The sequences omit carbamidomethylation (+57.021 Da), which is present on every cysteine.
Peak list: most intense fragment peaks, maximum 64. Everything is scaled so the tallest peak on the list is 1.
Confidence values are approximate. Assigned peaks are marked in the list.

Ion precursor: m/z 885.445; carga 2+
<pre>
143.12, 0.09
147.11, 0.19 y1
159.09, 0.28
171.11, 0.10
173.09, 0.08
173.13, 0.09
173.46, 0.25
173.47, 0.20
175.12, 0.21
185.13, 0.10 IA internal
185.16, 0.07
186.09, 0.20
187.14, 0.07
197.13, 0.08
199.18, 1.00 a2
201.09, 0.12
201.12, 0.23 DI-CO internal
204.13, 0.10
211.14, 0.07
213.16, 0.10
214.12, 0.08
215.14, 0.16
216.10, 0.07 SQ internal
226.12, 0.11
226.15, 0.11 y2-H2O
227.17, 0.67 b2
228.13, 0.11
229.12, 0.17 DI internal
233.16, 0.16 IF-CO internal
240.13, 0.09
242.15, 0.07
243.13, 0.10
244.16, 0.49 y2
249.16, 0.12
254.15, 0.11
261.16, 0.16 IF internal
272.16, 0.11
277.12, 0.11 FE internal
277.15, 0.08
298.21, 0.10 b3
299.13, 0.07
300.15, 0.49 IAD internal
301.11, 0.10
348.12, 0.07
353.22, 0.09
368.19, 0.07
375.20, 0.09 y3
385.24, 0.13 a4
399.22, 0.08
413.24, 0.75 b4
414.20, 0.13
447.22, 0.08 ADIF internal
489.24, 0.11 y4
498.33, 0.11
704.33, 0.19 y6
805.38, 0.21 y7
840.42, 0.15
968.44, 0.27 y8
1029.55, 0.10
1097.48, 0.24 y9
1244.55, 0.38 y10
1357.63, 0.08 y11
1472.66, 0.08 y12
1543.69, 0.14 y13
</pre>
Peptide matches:
1. IIADIFEYTSQNMPK (prob. 0.99)
Modified residues: none
Calculated mass: 1768.8706 Da
Matched intensity: 62%
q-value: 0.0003

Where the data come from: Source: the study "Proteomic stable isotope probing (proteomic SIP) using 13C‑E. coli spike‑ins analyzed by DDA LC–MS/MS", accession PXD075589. The sample: organism: mouse gut microbiome with Escherichia coli spike-in; material: feces peptides spiked with E. coli peptides; treatment: 13C-labeled E. coli peptide spike-in; dose: 50 atom% 13C. Digestion enzyme: trypsin. Acquisition: HCD on Orbitrap Fusion.